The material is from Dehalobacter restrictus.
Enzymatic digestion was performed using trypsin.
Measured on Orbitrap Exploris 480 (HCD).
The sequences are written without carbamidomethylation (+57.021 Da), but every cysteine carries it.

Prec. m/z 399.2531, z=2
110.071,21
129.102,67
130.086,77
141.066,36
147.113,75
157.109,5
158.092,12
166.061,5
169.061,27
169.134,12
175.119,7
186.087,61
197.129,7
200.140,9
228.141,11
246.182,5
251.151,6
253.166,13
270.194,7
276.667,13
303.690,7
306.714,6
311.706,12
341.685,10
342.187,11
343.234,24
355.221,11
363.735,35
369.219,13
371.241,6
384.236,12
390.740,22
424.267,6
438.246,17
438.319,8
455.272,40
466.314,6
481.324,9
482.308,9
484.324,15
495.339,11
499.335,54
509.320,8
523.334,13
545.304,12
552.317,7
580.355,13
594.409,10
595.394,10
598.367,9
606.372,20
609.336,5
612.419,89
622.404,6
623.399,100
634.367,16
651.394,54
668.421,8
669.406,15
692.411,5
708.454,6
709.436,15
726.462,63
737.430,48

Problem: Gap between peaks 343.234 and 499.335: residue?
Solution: The distance between the peaks is 156.101, which fits the residue mass of arginine (R), 156.101.

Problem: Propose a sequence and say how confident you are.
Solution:
1. ANIRPVK | 99%

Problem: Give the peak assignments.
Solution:
y1-H2O: 129.102
y1-NH3: 130.086
y1: 147.113
a2: 158.092
b2-NH3: 169.061
internal-PV-CO: 169.134
b2: 186.087
internal-PV: 197.129
b4++: 228.141
y2: 246.182
internal-IR: 270.194
b5++: 276.667
y5++: 306.714
y3: 343.234
y6-NH3++: 355.221
y6++: 363.735
internal-NIR: 384.236
precursor-NH3++: 390.740
b4-NH3: 438.246
b4: 455.272
internal-IRPV: 466.314
y4-H2O: 481.324
y4-NH3: 482.308
y4: 499.335
y5-NH3: 595.394
y5: 612.419
a6: 623.399
b6-NH3: 634.367
b6: 651.394
y6-NH3: 709.436
y6: 726.462

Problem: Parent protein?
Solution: 3-isopropylmalate dehydrogenase (leuB, A0A857DKW9), residues 103 to 109.

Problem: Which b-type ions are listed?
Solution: b2, b4, b5 and b6.

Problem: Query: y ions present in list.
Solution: y1, y2, y3, y4, y5 and y6.

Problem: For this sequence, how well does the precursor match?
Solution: Calculated m/z: 399.2532; error: -0.3 ppm.